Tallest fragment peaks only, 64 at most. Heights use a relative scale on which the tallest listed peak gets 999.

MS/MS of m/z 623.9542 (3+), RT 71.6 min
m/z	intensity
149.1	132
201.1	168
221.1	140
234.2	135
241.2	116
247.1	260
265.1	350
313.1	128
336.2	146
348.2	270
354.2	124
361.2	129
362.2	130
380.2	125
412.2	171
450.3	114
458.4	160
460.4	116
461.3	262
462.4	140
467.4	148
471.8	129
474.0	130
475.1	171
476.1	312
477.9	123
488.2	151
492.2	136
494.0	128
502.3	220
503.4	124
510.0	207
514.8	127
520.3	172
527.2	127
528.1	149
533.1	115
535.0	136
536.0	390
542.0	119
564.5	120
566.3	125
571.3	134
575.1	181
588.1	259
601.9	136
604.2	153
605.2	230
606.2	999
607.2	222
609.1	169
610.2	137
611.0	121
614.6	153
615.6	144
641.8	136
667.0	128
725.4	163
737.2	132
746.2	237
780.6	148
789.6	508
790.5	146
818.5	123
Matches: {"EYSGTIASEANTYLNSK plus a sodium ion in place of a proton (+21.982 Da), site not determined": 0.90}
Measured neutral mass: 1868.841 Da
Ions assigned:
149.1	132	n/a
201.1	168	n/a
221.1	140	n/a
234.2	135	y2
241.2	116	n/a
247.1	260	n/a
265.1	350	a2
313.1	128	n/a
336.2	146	n/a
348.2	270	y3
354.2	124	n/a
361.2	129	n/a
362.2	130	n/a
380.2	125	b3
412.2	171	n/a
450.3	114	n/a
458.4	160	n/a
460.4	116	n/a
461.3	262	y4
462.4	140	n/a
467.4	148	n/a
471.8	129	n/a
474.0	130	n/a
475.1	171	n/a
476.1	312	n/a
477.9	123	n/a
488.2	151	n/a
492.2	136	n/a
494.0	128	n/a
502.3	220	n/a
503.4	124	n/a
510.0	207	n/a
514.8	127	n/a
520.3	172	b5-H2O
527.2	127	n/a
528.1	149	n/a
533.1	115	n/a
535.0	136	n/a
536.0	390	n/a
542.0	119	n/a
564.5	120	n/a
566.3	125	n/a
571.3	134	n/a
575.1	181	y10(2+)
588.1	259	n/a
601.9	136	n/a
604.2	153	n/a
605.2	230	n/a
606.2	999	n/a
607.2	222	n/a
609.1	169	n/a
610.2	137	n/a
611.0	121	n/a
614.6	153	n/a
615.6	144	n/a
641.8	136	n/a
667.0	128	y12(2+)
725.4	163	y6
737.2	132	n/a
746.2	237	y14(2+)
780.6	148	n/a
789.6	508	y15(2+)
790.5	146	n/a
818.5	123	n/a

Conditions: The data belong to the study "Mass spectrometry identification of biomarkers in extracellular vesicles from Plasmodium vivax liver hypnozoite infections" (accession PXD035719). Sample conditions: material: plasma extracellular vesicles. Enzymatic digestion was performed using trypsin. The instrument in this experiment was Orbitrap Fusion Lumos; ions were fragmented by HCD. MS2 resolution: low (0.5 m/z tolerance).